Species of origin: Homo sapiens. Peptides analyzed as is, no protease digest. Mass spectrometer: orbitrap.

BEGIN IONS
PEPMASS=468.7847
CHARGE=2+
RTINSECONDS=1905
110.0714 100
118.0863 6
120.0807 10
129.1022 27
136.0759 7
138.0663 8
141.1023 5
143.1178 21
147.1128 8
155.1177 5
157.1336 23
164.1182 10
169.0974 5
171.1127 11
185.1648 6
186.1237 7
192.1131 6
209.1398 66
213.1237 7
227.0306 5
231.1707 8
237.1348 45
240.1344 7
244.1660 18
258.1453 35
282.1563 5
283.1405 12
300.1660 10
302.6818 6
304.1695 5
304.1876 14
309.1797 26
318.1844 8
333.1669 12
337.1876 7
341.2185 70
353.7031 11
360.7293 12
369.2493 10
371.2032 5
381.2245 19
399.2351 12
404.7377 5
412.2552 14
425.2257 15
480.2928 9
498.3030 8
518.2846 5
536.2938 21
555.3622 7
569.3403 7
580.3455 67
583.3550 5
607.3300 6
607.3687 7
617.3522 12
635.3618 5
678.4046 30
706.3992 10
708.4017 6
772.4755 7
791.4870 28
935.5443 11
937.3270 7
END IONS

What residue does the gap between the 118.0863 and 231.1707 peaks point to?
A difference of 113.0844 is observed; it matches leucine or isoleucine (L/I), residue mass 113.0841.

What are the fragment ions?
110.0714 = Imm-H, 209.1398 = a(2), 237.1348 = b(2), 678.4046 = a(7), 309.1797 = b(6)-H2O++, 536.2938 = b(5), 333.1669 = b(3)-H2O, 399.2351 = VNGK internal, 617.3522 = b(6)-H2O, 353.7031 = b(7)++, 300.1660 = NGK internal, 706.3992 = b(7), 231.1707 = y(2), 318.1844 = b(6)++, 607.3687 = a(6), 118.0863 = y(1), 518.2846 = b(5)-H2O, 635.3618 = b(6)

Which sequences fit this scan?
{"HVNGKVALV": "near certain"}

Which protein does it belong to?
15-hydroxyprostaglandin dehydrogenase [NAD(+)] (HPGD, P15428), residues 2 to 10.